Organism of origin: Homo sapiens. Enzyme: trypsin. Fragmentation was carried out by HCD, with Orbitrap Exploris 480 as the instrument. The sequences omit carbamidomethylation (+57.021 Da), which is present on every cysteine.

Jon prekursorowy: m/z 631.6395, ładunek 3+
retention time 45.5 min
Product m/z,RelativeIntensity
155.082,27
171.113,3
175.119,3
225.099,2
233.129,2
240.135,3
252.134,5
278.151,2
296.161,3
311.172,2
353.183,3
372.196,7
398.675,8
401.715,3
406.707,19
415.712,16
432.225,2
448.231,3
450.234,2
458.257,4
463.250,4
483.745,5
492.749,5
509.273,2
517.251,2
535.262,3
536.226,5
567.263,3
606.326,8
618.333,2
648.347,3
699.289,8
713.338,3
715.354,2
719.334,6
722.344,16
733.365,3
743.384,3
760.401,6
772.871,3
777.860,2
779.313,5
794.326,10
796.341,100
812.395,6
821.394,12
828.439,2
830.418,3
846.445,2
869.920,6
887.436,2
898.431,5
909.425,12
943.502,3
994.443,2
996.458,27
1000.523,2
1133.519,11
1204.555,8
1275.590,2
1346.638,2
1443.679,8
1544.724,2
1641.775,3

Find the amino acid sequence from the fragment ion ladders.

Precursor: m/z 631.6395; charge: 3+; neutral mass: 1891.897 Da.

Series: y; read from: C-terminus; start: water plus a proton (19.018):
y1 175.119: +156.101 = R
y 536.226: +361.107 = a gap (residues unknown)
y 699.289: +163.063 = Y
y 796.341: +97.052 = P
y 909.425: +113.084 = L/I
y 996.458: +87.033 = S
y 1133.519: +137.061 = H
y 1204.555: +71.036 = A
y 1275.590: +71.035 = A
y 1346.638: +71.048 = A
y 1443.679: +97.041 = P
y 1544.724: +101.045 = T
y 1641.775: +97.051 = P
Whole peptide (MH+) minus the last y ion: 251.13 = a gap (residues unknown)

The b ions, taken from the N-terminus, build up from a proton (1.007):
b2 155.082: +154.075 = a gap that could be G + P
b3 252.134: +97.052 = P
b5 450.234: +198.100 = a gap that could be P + T
b 760.401: +310.167 = a gap (residues unknown)

The steps fix <154.075>PPTPAAAHSLPY<361.107>R, where a mass stands for residues that they leave open. Mass does not tell L from I, so L stands for either.

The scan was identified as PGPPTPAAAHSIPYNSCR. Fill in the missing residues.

The gap of 154.075 is PG, calculated 154.074.
The gap of 361.107 is NSC[+57.0215], calculated 361.106.
The peptide's calculated mass is 1891.900 Da.

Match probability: 0.99
Matched peaks: b2 (155.082), y1 (175.119), int. HS (225.099), int. PAA (240.135), b3 (252.134), int. PPT-H2O (278.151), int. PPT (296.161), int. PAAA (311.172), int. GPPT (353.183), y6^2+ (398.675), b5-H2O (432.225), int. PAAAH (448.231), b5 (450.234), b11-H2O^2+ (483.745), b11^2+ (492.749), int. PTPAAA (509.273), int. PAAAHS (535.262), y4 (536.226), y9^2+ (567.263), y5 (699.289), y13-H2O^2+ (713.338), y13^2+ (722.344), b9 (760.401), y14^2+ (772.871), y6-NH3 (779.313), y6 (796.341), y15-H2O^2+ (812.395), y15^2+ (821.394), y16^2+ (869.920), y17^2+ (898.431), y7 (909.425), y8 (996.458), y9 (1133.519), y10 (1204.555), y11 (1275.590), y12 (1346.638), y13 (1443.679), y14 (1544.724), y15 (1641.775)